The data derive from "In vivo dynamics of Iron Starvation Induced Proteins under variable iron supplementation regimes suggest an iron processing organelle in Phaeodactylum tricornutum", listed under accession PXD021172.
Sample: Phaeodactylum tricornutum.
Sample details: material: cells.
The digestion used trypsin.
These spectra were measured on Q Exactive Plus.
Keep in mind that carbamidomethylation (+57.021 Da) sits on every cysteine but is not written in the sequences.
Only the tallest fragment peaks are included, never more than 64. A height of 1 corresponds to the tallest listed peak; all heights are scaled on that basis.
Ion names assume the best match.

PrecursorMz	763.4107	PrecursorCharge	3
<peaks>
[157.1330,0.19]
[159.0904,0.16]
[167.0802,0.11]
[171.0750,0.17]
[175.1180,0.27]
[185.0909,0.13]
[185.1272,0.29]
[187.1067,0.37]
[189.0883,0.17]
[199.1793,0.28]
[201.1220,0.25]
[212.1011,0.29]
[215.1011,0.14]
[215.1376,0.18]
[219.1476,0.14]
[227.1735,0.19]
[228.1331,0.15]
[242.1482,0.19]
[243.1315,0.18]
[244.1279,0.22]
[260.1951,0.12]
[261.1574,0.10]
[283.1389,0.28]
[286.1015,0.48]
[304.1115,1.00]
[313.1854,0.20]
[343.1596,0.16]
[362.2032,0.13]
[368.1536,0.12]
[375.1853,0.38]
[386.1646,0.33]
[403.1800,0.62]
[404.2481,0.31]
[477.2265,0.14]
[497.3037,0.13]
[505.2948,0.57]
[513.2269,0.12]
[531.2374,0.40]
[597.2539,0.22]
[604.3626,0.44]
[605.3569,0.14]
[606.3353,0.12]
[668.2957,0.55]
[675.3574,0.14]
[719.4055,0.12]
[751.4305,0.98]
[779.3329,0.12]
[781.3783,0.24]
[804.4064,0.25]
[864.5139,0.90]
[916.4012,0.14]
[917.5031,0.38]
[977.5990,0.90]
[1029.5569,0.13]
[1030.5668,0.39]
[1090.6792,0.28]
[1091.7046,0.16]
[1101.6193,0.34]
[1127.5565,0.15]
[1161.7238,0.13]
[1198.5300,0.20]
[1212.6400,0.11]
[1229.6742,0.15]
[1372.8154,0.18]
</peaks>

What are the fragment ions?
167.0802: PS-18 internal
171.0750: b2-18
185.0909: PS internal
187.1067: DV-28 internal
189.0883: b2
199.1793: IL-28 internal
201.1220: VT internal
212.1011: NP internal
215.1011: DV internal
227.1735: IL internal
228.1331: VQ internal
260.1951: y2
261.1574: IF internal
283.1389: PNA internal
286.1015: b3-18
304.1115: b3
343.1596: DVQ internal
375.1853: a4
386.1646: PSSN internal
403.1800: b4
404.2481: y4
505.2948: y5
513.2269: b5-18
531.2374: b5
604.3626: y6
751.4305: y7
864.5139: y8
916.4012: b9
977.5990: y9
1090.6792: y10
1161.7238: y11
1198.5300: b12
1372.8154: y13

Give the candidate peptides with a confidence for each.
STDVQPSSNPNAILIFVTGSIK
Probability: 99%
Another precursor seems to contribute: LAIQALLEVVDSGAK (2+, m/z 763.94): b2 185.1272, y4 362.2032, y5 477.2265, b5 497.3037, y8 804.4064, y10 1030.5668, y12 1229.6742